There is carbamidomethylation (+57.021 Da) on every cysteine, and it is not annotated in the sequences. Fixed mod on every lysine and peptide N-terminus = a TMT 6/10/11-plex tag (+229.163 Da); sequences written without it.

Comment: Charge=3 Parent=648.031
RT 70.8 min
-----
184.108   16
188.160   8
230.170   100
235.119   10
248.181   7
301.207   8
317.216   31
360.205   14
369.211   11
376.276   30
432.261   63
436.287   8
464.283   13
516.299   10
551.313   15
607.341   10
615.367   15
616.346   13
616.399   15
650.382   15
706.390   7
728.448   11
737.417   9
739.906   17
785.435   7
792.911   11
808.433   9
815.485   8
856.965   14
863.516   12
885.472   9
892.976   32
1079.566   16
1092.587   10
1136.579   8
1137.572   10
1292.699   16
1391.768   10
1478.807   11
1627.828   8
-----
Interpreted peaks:
ion	m/z
cleaved tag	230.170
y3++	317.216
b5-H2O++	360.205
b5++	369.211
y1	376.276
y5++	432.261
a2	436.287
b2	464.283
b3	551.313
y3-NH3	616.399
b4	650.382
b5	737.417
y11++	739.906
y12++	808.433
y5	863.516
b8	1079.566
y7	1092.587
y9	1292.699
y10	1391.768
y11	1478.807
Ranking:
1. PHSVSLNDTETRK: 0.99
Mods: only the fixed ones
Calculated monoisotopic mass: 1941.0685 Da
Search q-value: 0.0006
Protein match: Vesicle-associated membrane protein-associated protein A (VAPA, Q9P0L0)
Location: 162-174
Species: Homo sapiens
Precursor neutral mass: 1941.071 Da
Order not fixed by the main ion series: N7-D8, T9-E10, T11-R12

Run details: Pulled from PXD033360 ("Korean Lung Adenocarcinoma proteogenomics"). Organism(s): Homo sapiens. Sample conditions: material: lung tissue; clinical group: never-smoker lung adenocarcinoma without EGFR or ALK alteration; extract: tryptic peptides, high-pH reversed-phase fraction, global proteome; fraction: 12. Peptides were generated by digestion with trypsin. Spectra were acquired by HCD fragmentation; the instrument was Q Exactive.